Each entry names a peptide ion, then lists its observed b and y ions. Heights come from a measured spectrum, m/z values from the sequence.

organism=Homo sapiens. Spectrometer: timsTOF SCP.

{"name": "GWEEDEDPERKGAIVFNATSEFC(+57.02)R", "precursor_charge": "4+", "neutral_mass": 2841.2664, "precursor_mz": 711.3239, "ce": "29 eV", "mz": [244.108, 335.150, 349.650, 373.151, 400.174, 435.692, 482.218, 502.193, 611.261, 617.220, 686.294, 698.293, 736.354, 746.263, 799.340, 856.400, 870.377, 929.934, 984.420, 986.955, 1022.474], "y": [26, 46, 52, 38, 43, 46, 62, 29, 46, 38, 29, 100, 6, 20, 25, 29, 27, 26, 25, 30, 33], "ion": ["b2", "y2", "y5²⁺", "b3", "y6²⁺", "y7²⁺", "y3", "b4", "y4", "b5", "b11²⁺", "y5", "y13²⁺", "b6", "y6", "b15²⁺", "y7", "b16²⁺", "y8", "b17²⁺", "b18²⁺"]}

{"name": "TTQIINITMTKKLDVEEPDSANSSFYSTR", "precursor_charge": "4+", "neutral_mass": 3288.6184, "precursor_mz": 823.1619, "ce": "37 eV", "mz": [276.167, 331.161, 363.199, 424.201, 444.245, 526.262, 557.329, 666.297, 671.372, 673.330, 687.395, 760.362, 784.456, 847.394, 885.504, 961.437, 1016.544, 1165.101], "y": [33, 54, 81, 57, 62, 81, 59, 48, 100, 87, 46, 96, 20, 31, 55, 73, 8, 41], "ion": ["y2", "b3", "y3", "y7²⁺", "b4", "y4", "b5", "y12²⁺", "b6", "y5", "b12²⁺", "y6", "b7", "y7", "b8", "y8", "b9", "b21²⁺"]}

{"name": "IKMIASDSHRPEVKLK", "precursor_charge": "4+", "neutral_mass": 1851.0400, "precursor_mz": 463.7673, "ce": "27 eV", "mz": [242.186, 260.197, 373.227, 380.207, 486.311, 492.253, 503.811, 547.327, 557.348, 604.841, 618.830, 648.357, 683.875, 740.418, 805.938, 869.557], "y": [41, 51, 93, 33, 76, 39, 64, 40, 39, 62, 64, 73, 100, 36, 29, 26], "ion": ["b2", "y2", "b3", "b7²⁺", "b4", "b9²⁺", "y8²⁺", "y9²⁺", "b5", "y10²⁺", "b11²⁺", "y11²⁺", "y12²⁺", "y13²⁺", "y14²⁺", "y7"]}

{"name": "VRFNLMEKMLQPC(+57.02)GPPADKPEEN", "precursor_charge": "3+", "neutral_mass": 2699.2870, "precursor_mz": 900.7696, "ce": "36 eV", "mz": [488.199, 498.735, 509.779, 517.288, 575.299, 616.294, 630.372, 631.841, 655.788, 695.870, 719.817, 731.321, 744.397, 761.413, 852.923, 890.455, 899.411, 901.449, 996.463, 1035.968, 1053.485, 1310.568, 1438.627], "y": [22, 15, 26, 25, 14, 14, 15, 24, 29, 22, 42, 26, 13, 23, 28, 27, 25, 100, 20, 10, 11, 14, 14], "ion": ["y4", "y9²⁺", "b8²⁺", "b4", "b9²⁺", "y5", "b5", "b10²⁺", "y12²⁺", "b11²⁺", "y13²⁺", "y6", "b12²⁺", "b6", "b14²⁺", "b7", "y8", "b15²⁺", "y9", "y18²⁺", "y10", "y12", "y13"]}